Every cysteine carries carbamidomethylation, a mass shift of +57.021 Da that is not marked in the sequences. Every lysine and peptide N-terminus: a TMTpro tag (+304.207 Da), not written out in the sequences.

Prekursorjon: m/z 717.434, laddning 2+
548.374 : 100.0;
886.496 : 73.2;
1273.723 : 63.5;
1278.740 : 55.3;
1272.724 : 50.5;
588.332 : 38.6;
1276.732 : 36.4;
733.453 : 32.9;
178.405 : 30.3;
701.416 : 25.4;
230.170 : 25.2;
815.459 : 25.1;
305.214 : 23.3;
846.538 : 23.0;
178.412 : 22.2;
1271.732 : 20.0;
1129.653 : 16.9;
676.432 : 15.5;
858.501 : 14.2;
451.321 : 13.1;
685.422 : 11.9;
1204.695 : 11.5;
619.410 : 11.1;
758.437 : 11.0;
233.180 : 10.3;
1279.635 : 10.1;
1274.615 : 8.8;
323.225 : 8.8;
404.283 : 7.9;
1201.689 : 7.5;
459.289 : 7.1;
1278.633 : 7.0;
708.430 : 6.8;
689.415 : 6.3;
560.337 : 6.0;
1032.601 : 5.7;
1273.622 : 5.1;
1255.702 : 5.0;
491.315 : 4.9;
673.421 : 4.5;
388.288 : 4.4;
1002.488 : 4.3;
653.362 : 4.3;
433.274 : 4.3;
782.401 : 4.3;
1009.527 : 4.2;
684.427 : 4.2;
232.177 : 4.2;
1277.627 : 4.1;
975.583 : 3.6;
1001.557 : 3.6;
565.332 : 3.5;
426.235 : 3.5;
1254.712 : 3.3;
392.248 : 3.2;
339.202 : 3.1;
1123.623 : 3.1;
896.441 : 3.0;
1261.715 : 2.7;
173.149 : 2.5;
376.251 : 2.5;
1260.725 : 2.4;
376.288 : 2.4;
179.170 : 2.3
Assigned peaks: 451.32 = y1 +K, 548.37 = y2 +P, 619.41 = y3 +A, 676.43 = y4 +G, 733.45 = y5 +G, 846.54 = y6 +L, 975.58 = y7 +E, 1032.60 = y8 +G, 459.29 = b2 +PG, 588.33 = b3 +E, 701.42 = b4 +L, 758.44 = b5 +G, 815.46 = b6 +G, 886.50 = b7 +A, 560.34 = a3, 673.42 = a4, 858.50 = a7, 708.43 = p-H2O^2+, 305.21 = cleaved tag
Call: PGELGGAPK
Confidence: high, 99%
Not ruled out: none
Theoretical neutral mass: 1432.8535 Da; Explained intensity: 47%; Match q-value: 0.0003; From protein: Insulin receptor substrate 1 (IRS1, P35568); Location: 1153-1161; Taxon: Homo sapiens

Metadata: organism=Homo sapiens. Experimental condition: strain: HCT116; material: cell lysate; extract: soluble fraction after 48-58 °C heat gradient; multiplexed treatments: water control, O-acetyl-ADP-ribose, ADP-ribose, nicotinamide, NAD, AMP (1 mM each). Proteins were proteolysed with trypsin. MS/MS on Orbitrap Fusion Lumos, fragmentation by HCD.